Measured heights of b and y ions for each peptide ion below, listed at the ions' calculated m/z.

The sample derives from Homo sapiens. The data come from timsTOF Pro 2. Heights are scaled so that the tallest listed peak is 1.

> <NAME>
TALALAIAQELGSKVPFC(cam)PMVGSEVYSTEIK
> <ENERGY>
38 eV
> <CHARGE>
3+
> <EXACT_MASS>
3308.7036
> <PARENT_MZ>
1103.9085
M/Z       Abund     Annotation
357.213   0.31      b4
389.239   0.36      y3
470.297   0.40      b5
541.334   0.30      b6
577.319   0.41      y5
654.419   0.65      b7
684.398   0.56      b14^2+
720.358   0.21      y13^2+
725.456   0.41      b8
733.932   0.88      b15^2+
740.383   0.33      y6
782.459   0.42      b16^2+
800.373   0.46      y14^2+
839.451   0.20      y7
853.514   0.37      b9
855.993   0.42      b17^2+
922.434   1.00      y16^2+
936.008   0.29      b18^2+
968.494   0.17      y8
971.968   0.46      y17^2+
982.557   0.31      b10
1055.526  0.23      y9
1079.532  0.41      y19^2+
1095.641  0.40      b11
1099.589  0.38      b21^2+
1108.042  0.65      y20^2+
1112.547  0.28      y10
1152.662  0.56      b12
1164.584  0.31      y21^2+
1211.615  0.29      y11
1236.137  0.37      b24^2+
1239.694  0.20      b13
1293.135  0.50      y23^2+
1328.653  0.54      y24^2+
1342.656  0.09      y12
1367.789  0.60      b14
1439.709  0.37      y13
1466.858  0.56      b15

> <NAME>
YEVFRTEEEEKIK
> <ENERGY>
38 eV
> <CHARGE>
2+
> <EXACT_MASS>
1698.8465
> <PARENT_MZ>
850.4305
M/Z       Abund     Annotation
517.334   0.70      y4
775.420   0.99      y6
925.441   0.44      b7
1054.484  0.77      b8
1183.527  0.55      b9
1312.569  1.00      b10

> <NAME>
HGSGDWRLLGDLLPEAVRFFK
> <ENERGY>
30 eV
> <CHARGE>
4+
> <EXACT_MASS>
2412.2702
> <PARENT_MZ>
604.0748
M/Z       Abund     Annotation
282.120   0.20      b3
384.232   0.20      y6^2+
454.168   0.20      b5
455.220   0.04      b8^2+
497.279   1.00      y8^2+
540.273   0.04      b10^2+
553.821   0.24      y9^2+
597.351   0.15      y4
597.786   0.52      b11^2+
654.328   0.74      b12^2+
667.877   0.21      y11^2+
696.419   0.18      y5
710.870   0.45      b13^2+
759.397   0.13      b14^2+
767.456   0.34      y6
859.436   0.25      b16^2+
896.499   0.14      y7
993.552   0.47      y8
1307.649  0.17      b12

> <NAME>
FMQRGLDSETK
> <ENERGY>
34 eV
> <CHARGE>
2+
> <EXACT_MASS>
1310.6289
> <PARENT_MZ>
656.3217
M/Z       Abund     Annotation
248.160   0.96      y2
464.235   1.00      y4
563.276   0.33      b4
579.262   0.83      y5
692.346   0.70      y6
733.381   0.94      b6
848.408   0.63      b7
1033.527  0.50      y9
1064.483  0.09      b9
1165.531  0.63      b10

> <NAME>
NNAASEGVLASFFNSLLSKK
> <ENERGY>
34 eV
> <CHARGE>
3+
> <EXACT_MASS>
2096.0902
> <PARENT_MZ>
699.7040
M/Z       Abund     Annotation
229.093   0.63      b2
300.130   0.93      b3
362.240   0.51      y3
371.167   0.53      b4
468.779   0.57      y8^2+
475.324   0.47      y4
727.424   1.00      y13^2+
755.935   0.66      y14^2+
789.483   0.77      y7
820.456   0.78      y15^2+
856.416   0.31      b9
863.972   0.92      y16^2+
899.491   0.76      y17^2+
935.009   0.86      y18^2+
936.551   0.63      y8
1083.620  0.78      y9
1170.652  0.55      y10
1241.689  0.36      y11
1354.773  0.44      y12

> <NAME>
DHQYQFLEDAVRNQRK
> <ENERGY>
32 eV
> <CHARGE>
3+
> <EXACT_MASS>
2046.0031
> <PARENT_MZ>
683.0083
M/Z       Abund     Annotation
253.093   0.68      b2
381.152   0.59      b3
436.265   0.26      y7^2+
493.778   0.55      y8^2+
544.215   0.40      b4
588.751   0.09      b9^2+
614.841   0.51      y10^2+
672.274   0.25      b5
688.376   0.75      y11^2+
752.405   0.48      y12^2+
833.937   1.00      y13^2+
872.906   0.44      b14^2+
897.966   0.83      y14^2+
932.426   0.28      b7
1176.496  0.20      b9

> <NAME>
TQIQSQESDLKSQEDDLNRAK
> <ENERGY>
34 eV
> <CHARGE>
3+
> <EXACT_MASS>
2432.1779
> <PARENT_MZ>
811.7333
M/Z       Abund     Annotation
230.114   0.91      b2
343.198   0.35      b3
471.256   0.57      b4
488.294   0.62      y4
601.378   0.95      y5
686.347   0.55      b6
708.876   1.00      y12^2+
716.405   0.82      y6
809.905   0.73      y14^2+
815.389   0.87      b7
916.911   1.00      b16^2+
938.456   0.92      y16^2+
960.474   0.83      y8
973.453   0.79      b17^2+
981.972   0.68      y17^2+
1046.001  0.84      y18^2+
1088.533  0.56      y9
1102.543  0.74      y19^2+
1108.525  0.47      b19^2+
1130.532  0.40      b10
1144.043  0.81      b20^2+
1166.572  0.60      y20^2+

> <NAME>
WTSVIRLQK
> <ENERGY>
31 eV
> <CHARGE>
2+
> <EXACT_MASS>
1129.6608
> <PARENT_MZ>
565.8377
M/Z       Abund     Annotation
288.134   0.25      b2
375.166   0.34      b3
474.235   0.35      b4
544.357   0.49      y4
587.319   0.13      b5
657.441   0.56      y5
743.420   0.18      b6
756.509   0.66      y6
843.541   1.00      y7
856.504   0.09      b7
944.589   0.77      y8
984.562   0.22      b8

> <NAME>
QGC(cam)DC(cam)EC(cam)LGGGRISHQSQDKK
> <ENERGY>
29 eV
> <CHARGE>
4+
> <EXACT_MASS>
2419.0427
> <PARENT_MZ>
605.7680
M/Z       Abund     Annotation
275.208   0.32      y2
346.118   0.22      b3
461.145   0.52      b4
518.293   0.18      y4
605.325   0.26      y5
621.176   0.18      b5
642.344   0.29      y11^2+
670.855   0.39      y12^2+
699.366   1.00      y13^2+
732.295   0.24      b13^2+
733.384   0.34      y6
750.218   0.20      b6
755.908   0.61      y14^2+
835.923   0.30      y15^2+
870.443   0.12      y7
900.445   0.03      y16^2+
910.249   0.31      b7
980.460   0.27      y17^2+
1070.559  0.32      y9

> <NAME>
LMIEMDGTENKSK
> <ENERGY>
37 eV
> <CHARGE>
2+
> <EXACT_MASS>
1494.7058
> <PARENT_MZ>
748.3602
M/Z       Abund     Annotation
245.132   0.33      b2
358.216   0.42      b3
362.240   0.20      y3
476.283   0.52      y4
487.258   0.43      b4
605.325   0.38      y5
618.299   0.25      b5
706.373   0.22      y6
733.326   0.19      b6
763.394   0.79      y7
878.421   0.65      y8
891.395   0.12      b8
1009.462  0.62      y9
1134.481  0.19      b10
1138.505  1.00      y10
1251.589  0.92      y11
1262.576  0.17      b11
1349.608  0.10      b12
1382.629  0.15      y12

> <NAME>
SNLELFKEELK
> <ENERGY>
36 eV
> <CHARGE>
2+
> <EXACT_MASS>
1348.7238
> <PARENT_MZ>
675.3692
M/Z       Abund     Annotation
260.197   1.00      y2
315.166   0.69      b3
389.239   0.64      y3
444.209   0.45      b4
518.282   0.48      y4
557.293   0.56      b5
646.377   0.79      y5
704.361   0.36      b6
793.445   0.57      y6
832.456   0.46      b7
906.529   0.61      y7
961.499   0.48      b8
1035.572  0.60      y8
1090.542  0.22      b9
1148.656  0.39      y9
1203.626  0.47      b10

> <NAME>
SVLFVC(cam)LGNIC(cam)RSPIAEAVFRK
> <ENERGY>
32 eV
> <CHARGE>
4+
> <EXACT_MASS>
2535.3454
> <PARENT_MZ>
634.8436
M/Z       Abund     Annotation
275.179   0.69      y4^2+
300.192   0.57      b3
375.219   0.68      y6^2+
410.737   0.63      y7^2+
447.260   0.54      b4
450.282   0.62      y3
546.329   0.34      b5
549.351   0.77      y4
559.322   0.42      y10^2+
620.388   0.34      y5
637.372   0.38      y11^2+
706.359   0.67      b6
717.388   0.73      y12^2+
749.430   0.62      y6
773.930   0.63      y13^2+
802.408   0.36      b14^2+
820.468   0.54      y7
830.951   0.44      y14^2+
859.462   0.59      y15^2+
916.004   0.86      y16^2+
933.552   0.16      y8
994.508   0.38      b18^2+
996.019   1.00      y17^2+
1030.604  0.24      y9
1044.042  0.31      b19^2+
1045.553  0.57      y18^2+
1119.088  0.44      y19^2+